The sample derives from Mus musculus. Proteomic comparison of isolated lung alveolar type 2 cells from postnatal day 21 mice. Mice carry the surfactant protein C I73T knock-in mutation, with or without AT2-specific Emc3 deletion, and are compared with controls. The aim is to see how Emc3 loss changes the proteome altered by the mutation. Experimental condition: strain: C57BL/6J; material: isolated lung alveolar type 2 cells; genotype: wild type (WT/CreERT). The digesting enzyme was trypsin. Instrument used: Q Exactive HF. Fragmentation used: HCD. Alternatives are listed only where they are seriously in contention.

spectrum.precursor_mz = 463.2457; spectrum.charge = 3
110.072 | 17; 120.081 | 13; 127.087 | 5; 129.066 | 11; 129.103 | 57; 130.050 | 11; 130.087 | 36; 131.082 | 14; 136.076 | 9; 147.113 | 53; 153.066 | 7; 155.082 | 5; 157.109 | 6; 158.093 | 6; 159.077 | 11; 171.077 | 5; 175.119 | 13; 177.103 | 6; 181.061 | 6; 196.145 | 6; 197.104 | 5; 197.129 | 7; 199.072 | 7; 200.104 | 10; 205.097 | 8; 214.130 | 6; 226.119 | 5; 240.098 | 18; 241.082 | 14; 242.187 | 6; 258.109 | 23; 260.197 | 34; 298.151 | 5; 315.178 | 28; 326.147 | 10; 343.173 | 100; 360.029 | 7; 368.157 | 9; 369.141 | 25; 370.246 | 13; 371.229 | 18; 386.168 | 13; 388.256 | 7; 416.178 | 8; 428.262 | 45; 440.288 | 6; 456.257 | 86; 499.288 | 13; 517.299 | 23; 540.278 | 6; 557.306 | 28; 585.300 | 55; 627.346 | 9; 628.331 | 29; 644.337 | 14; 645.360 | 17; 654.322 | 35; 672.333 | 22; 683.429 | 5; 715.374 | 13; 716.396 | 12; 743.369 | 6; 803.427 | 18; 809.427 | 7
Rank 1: RGELESAQEQIK, probability 99%
Mods: none
Formula: C57H98N18O22
Mass error: +3.6 ppm
Explained intensity: 80%
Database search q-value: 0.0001
Organism: Mus musculus
Neutral mass: 1386.715 Da
Order not shown by the fragments: R1-G2
Annotation: 129.103: y1-18, 130.087: y1-17, 131.082: SA-28 internal, 147.113: y1, 159.077: SA internal, 197.104: b2-17, 200.104: AQ internal, 214.130: b2, 240.098: QE-18 internal, 242.187: y2-18, 258.109: QE internal, 260.197: y2, 315.178: a3, 326.147: b3-17, 343.173: b3, 368.157: QEQ-18 internal, 370.246: y3-18, 371.229: y3-17, 386.168: QEQ internal, 388.256: y3, 416.178: ESAQ internal, 428.262: a4, 456.257: b4, 499.288: y4-18, 517.299: y4, 557.306: a5, 585.300: b5, 627.346: y5-18, 628.331: y5-17, 644.337: a6, 645.360: y5, 654.322: b6-18, 672.333: b6, 715.374: a7, 716.396: y6, 743.369: b7, 803.427: y7